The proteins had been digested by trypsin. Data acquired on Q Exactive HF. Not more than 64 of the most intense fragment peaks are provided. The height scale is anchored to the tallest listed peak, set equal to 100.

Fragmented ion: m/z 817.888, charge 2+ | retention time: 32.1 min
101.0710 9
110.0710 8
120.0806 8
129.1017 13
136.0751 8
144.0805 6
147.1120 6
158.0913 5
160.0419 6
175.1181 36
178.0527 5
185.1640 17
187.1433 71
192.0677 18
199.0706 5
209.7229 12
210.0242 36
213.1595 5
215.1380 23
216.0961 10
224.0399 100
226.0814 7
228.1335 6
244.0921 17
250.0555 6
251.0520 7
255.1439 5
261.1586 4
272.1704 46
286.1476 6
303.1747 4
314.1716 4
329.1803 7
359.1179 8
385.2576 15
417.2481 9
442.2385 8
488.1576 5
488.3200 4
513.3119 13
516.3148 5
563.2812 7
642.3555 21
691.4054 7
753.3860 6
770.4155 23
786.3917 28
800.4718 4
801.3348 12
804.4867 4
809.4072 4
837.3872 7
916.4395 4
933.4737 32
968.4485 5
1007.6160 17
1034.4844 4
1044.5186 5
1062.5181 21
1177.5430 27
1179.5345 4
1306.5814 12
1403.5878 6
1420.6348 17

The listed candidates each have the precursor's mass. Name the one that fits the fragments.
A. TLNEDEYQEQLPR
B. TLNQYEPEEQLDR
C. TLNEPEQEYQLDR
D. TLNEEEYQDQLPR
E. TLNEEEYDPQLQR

A, which is TLNEDEYQEQLPR. b and y ions that find a matching peak: 13 for A, 5 for B, 6 for C, 9 for D and 7 for E.

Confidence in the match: 0.99
Identified fragments: y1 175.1181 | y2 272.1704 | y3 385.2576 | y4 513.3119 | y5 642.3555 | y6 770.4155 | y7 933.4737 | y8 1062.5181 | y9 1177.5430 | y10 1306.5814 | y11 1420.6348 | b2 215.1380 | b3 329.1803 | y1-NH3 158.0913 | y2-NH3 255.1439 | y6-NH3 753.3860 | y7-NH3 916.4395 | a2 187.1433 | NE-CO internal 216.0961 | NE-H2O internal 226.0814 | LN internal 228.1335 | NE internal 244.0921 | NED internal 359.1179 | NEDE internal 488.1576 | Q immonium 101.0710 | Y immonium 136.0751